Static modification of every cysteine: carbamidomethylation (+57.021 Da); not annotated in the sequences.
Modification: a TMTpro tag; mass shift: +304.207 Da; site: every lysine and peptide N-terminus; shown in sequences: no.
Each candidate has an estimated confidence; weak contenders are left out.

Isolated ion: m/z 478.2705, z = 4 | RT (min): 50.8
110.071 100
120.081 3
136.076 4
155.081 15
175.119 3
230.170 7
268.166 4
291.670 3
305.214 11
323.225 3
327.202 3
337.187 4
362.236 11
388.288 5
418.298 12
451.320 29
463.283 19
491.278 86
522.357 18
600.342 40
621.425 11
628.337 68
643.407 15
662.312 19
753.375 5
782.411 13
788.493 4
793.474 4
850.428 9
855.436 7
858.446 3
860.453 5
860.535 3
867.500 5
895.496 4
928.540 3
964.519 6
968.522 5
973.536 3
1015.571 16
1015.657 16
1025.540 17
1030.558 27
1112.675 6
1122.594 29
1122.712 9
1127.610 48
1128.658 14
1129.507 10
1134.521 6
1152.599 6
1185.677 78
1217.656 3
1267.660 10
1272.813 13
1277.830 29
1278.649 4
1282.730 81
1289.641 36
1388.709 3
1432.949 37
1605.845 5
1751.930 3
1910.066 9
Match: GEHPGLSIGDVAK with a sodium ion in place of a proton (+21.982 Da) (unlocalised) [0.90]
Measured neutral mass: 1909.053 Da
Assignments:
- 110.07: imm(H)
- 155.08: internal PG
- 268.17: internal PGL
- 305.21: cleaved tag
- 362.24: b1
- 451.32: y1
- 463.28: a2
- 491.28: b2
- 522.36: y2
- 600.34: a3
- 621.43: y3
- 628.34: b3
- 782.41: b5
- 867.50: a6
- 895.50: b6
- 928.54: y6
- 964.52: b7-H2O
- 1015.57: y7
- 1128.66: y8
- 1185.68: y9
- 1282.73: y10
- 1289.64: b10
- 1388.71: b11
- 1910.07: precursor

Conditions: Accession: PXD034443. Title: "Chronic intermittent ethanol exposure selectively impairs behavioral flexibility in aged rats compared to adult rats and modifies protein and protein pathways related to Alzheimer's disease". This one is from Rattus norvegicus. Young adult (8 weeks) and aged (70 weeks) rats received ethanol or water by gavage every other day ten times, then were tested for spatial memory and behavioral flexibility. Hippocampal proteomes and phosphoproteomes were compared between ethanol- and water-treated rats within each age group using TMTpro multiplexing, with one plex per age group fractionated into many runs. Experimental condition: material: hippocampus; time: young adult (8 weeks old at start); tmt mix: ethanol gavage and water gavage rats; fraction: 24. Digestion of the proteins employed trypsin. MS used: Q Exactive HF.